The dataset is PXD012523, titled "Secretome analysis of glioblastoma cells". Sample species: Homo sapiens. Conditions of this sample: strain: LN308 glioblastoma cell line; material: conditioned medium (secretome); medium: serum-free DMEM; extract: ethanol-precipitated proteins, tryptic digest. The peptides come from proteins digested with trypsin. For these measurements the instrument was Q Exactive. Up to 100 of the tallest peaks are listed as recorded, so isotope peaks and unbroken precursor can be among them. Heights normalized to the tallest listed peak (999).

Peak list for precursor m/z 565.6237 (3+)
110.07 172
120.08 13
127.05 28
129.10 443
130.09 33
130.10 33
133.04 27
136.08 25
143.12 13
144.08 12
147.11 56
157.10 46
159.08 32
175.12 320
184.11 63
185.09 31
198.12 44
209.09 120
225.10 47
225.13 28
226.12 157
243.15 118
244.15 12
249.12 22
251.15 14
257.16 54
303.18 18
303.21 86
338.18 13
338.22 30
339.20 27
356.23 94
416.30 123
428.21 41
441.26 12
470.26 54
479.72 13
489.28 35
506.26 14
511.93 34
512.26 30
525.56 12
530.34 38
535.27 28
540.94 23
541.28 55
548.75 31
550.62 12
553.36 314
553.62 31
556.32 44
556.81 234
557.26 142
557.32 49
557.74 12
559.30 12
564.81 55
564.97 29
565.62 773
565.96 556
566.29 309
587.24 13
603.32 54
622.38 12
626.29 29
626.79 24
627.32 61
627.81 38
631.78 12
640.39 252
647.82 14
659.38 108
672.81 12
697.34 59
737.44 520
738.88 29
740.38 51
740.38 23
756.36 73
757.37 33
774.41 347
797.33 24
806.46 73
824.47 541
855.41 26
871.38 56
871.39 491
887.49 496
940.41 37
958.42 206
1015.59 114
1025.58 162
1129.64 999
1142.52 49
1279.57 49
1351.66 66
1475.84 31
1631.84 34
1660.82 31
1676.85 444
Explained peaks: 175.12 is y1, 303.21 is y2, 416.30 is y3, 553.36 is y4, 640.39 is y5, 737.44 is y6, 824.47 is y7, 470.26 is y8^2, 627.81 is y11^2, 441.26 is b3, 627.32 is b5, 756.36 is b6, 871.39 is b7, 958.42 is b8, 479.72 is b8^2, 1142.52 is b10, 1279.57 is b11, 622.38 is y5-18, 806.46 is y7-18, 697.34 is y12-17^2, 940.41 is b8-18, 144.08 is a1, 257.16 is a2, 565.62 is parent^3, 338.18 is internal SHI, 110.07 is imm. H, 565.96 is parent^3 iso1, 566.29 is parent^3 iso2
Proposed peptides:
1) [Carbamidomethyl]-NLRGEEDSPSHIKR, 85%
Calculated mass: 1693.8496 Da; Precursor mass error: -0.2 ppm; Cleavages seen: 10 of 13; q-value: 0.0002; Source protein: Stanniocalcin-1 (STC1, P52823); Protein positions: 228-241; Taxon: Homo sapiens; Neutral mass: 1693.849 Da; Residues the ladder does not order: N1-R3, G4-E5